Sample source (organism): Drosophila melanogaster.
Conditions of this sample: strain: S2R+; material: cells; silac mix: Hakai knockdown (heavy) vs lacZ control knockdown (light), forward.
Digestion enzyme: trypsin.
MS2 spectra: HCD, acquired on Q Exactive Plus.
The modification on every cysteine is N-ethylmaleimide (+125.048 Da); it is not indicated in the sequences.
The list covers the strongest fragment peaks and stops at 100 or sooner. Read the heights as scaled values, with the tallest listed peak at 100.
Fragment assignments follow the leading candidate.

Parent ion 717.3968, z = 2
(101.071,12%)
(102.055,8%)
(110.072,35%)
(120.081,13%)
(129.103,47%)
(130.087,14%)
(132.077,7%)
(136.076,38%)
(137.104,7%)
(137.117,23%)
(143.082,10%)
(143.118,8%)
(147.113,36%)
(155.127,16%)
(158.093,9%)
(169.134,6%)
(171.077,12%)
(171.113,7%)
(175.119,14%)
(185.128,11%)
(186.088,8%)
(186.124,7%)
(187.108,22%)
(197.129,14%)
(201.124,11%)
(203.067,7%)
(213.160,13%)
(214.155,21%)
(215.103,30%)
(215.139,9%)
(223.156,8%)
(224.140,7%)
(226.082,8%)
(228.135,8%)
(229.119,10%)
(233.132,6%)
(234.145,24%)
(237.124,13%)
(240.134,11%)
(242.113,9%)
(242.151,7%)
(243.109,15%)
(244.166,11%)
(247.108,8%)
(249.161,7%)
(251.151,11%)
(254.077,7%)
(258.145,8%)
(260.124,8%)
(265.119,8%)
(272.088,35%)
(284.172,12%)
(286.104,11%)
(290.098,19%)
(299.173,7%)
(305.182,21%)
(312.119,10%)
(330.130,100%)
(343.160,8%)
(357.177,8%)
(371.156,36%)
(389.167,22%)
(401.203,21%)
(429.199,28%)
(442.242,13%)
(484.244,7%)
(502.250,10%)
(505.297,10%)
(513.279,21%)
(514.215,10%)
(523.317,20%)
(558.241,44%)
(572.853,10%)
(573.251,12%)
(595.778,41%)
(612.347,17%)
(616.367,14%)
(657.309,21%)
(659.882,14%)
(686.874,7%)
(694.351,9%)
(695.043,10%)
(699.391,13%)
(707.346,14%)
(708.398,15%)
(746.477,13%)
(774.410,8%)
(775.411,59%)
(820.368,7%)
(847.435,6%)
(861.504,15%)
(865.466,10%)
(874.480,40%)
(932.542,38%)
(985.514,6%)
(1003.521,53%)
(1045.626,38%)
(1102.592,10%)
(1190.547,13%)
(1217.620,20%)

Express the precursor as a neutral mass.
Subtract 1.00728 from the m/z and multiply the result by 2: 1432.779 Da.

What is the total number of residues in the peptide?
14 residues in total.

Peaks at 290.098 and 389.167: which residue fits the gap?
The spacing comes out at 99.069. That corresponds to valine (V), residue mass 99.068.

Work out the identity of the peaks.
129.103 = y(1)-H2O | 130.087 = y(1)-NH3 | 147.113 = y(1) | 203.067 = b(2) | 234.145 = y(2) | 240.134 = int VAS-H2O | 258.145 = int VAS | 272.088 = b(3)-H2O | 290.098 = b(3) | 305.182 = y(3) | 371.156 = b(4)-H2O | 389.167 = b(4) | 484.244 = b(5)-H2O | 502.250 = b(5) | 505.297 = y(5) | 523.317 = y(10) 2+ | 572.853 = y(11) 2+ | 616.367 = y(12) 2+ | 659.882 = y(13) 2+ | 708.398 = prec-H2O 2+ | 746.477 = y(7) | 861.504 = y(8) | 932.542 = y(9) | 1045.626 = y(10)

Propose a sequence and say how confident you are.
DSSVLADKITVASK
Conf.: secure, 99%